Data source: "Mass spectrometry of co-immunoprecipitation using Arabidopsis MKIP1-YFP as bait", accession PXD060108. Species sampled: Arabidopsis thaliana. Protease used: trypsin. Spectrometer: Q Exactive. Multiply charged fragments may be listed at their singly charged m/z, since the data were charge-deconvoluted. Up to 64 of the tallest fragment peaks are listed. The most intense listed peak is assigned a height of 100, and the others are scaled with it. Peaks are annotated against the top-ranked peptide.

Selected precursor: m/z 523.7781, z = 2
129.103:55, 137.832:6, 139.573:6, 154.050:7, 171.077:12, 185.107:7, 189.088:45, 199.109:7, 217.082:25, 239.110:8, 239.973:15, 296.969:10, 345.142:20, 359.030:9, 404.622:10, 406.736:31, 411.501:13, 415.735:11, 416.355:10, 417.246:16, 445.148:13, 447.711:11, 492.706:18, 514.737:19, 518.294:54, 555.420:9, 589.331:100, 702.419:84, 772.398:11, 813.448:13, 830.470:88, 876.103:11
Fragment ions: y(5) = 417.25, y(6) = 518.29, y(7) = 589.33, y(8) = 702.42, y(9) = 830.47, y(9)^2 = 415.74, b(2) = 217.08, b(3) = 345.14, b(8) = 772.40, y(1)-18 = 129.10, y(9)-17 = 813.45, y(9)-18^2 = 406.74, a(2) = 189.09
Candidate sequences: {"SEQLATAAAGK": "confident, 99%"}
Modifications: none
Calculated monoisotopic mass: 1045.5404 Da
Mass error: +1.2 ppm
Intensity explained: 73%
Cleavages seen: 6 of 10